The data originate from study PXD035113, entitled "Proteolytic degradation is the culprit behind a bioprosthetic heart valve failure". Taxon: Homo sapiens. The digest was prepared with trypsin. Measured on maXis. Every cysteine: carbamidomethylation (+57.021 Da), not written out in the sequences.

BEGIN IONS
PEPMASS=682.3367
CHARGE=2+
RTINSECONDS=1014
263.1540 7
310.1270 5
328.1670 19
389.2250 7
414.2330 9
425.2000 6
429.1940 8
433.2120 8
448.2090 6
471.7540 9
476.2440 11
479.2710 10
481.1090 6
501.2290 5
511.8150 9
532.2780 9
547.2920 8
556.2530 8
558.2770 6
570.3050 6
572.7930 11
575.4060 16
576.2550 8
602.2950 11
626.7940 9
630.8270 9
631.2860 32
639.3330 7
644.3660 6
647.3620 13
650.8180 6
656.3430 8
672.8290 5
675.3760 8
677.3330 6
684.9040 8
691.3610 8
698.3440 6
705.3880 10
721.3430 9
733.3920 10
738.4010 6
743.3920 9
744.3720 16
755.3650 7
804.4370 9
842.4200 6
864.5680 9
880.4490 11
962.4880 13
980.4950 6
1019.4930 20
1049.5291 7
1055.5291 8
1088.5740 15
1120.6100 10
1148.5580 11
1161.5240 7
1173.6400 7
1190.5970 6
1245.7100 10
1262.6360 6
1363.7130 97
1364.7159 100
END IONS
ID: SKEFQLFSSPHG [0.80]
Ion assignments: 602.2950: b5-H2O; 631.2860: y6; 733.3920: b6; 744.3720: y7; 880.4490: b7; 1019.4930: y9; 1148.5580: y10